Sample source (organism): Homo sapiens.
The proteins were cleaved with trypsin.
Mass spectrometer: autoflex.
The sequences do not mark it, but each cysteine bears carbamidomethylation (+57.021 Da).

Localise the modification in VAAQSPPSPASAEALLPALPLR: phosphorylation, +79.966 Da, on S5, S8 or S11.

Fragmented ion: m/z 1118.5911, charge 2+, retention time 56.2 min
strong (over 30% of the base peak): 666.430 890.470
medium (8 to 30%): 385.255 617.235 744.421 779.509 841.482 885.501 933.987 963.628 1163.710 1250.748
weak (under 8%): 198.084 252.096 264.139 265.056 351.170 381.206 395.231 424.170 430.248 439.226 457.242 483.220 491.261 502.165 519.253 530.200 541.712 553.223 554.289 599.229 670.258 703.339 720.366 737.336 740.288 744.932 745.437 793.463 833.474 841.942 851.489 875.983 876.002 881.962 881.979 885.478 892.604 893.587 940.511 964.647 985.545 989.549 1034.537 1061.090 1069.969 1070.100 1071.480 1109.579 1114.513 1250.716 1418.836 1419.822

Site assignment: S8 (VAAQSPPS(ph)PASAEALLPALPLR). b5 at 457.242, y16++ at 841.942 and y17++ at 890.470 can be explained by S8 but not by S5. y12 at 1250.748 and y14 at 1418.836 will fit S8 but will not fit S11.

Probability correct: 99%
Assignments: 265.056 (int. PS(ph)), 385.255 (y3), 439.226 (b5-H2O), 457.242 (b5), 530.200 (int. PPS(ph)PA), 554.289 (b6), 617.235 (int. PPS(ph)PAS), 666.430 (y6), 720.366 (b8-H3PO4), 744.421 (y15-H3PO4++), 779.509 (y7), 841.482 (y17-H3PO4++), 841.942 (y16++), 881.962 (y17-NH3++), 890.470 (y17++), 892.604 (y8), 933.987 (y18++), 963.628 (y9), 1109.579 (precursor-H2O++), 1163.710 (y11), 1250.748 (y12), 1418.836 (y14)